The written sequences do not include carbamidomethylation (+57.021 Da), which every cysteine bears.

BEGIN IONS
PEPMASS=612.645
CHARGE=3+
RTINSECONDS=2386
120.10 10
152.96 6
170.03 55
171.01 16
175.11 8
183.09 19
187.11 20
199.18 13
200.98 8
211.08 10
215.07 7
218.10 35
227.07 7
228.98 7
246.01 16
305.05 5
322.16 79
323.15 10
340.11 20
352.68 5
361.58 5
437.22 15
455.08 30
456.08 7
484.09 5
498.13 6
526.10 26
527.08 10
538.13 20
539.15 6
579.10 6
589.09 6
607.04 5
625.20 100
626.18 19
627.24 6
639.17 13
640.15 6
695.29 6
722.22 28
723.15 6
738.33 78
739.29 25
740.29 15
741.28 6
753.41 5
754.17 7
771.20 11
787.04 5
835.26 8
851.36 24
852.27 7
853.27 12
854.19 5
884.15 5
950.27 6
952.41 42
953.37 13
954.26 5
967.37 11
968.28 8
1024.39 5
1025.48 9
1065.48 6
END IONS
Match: NMPLEDAITLISTDFR (0.99)
Cleavages seen: 10 of 15; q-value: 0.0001; Protein match: HL05936p (Neos, Q7KLX0); Taxon: Drosophila melanogaster; Observed mass: 1834.913 Da
What each peak is:
Imm-F	120.10
y(1)	175.11
a(2)	218.10
b(2)-NH3	228.98
b(2)	246.01
y(2)-NH3	305.05
y(2)	322.16
y(3)	437.22
y(4)	538.13
y(4) M+1	539.15
y(5)	625.20
y(6)	738.33
y(6) M+1	739.29
b(7)-NH3	754.17
b(7)	771.20
y(7)	851.36
y(7) M+1	852.27
y(8)	952.41
y(8) M+1	953.37
b(9)-H2O	967.37
b(9)-H2O M+1	968.28
y(9)	1065.48

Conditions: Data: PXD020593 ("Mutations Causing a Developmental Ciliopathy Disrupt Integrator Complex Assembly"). The study's record names Drosophila melanogaster and Homo sapiens. Sample details: strain: S2. Proteolysis: trypsin. The mass spectrometer was Orbitrap Fusion. MS2 resolution: low (0.5 m/z tolerance).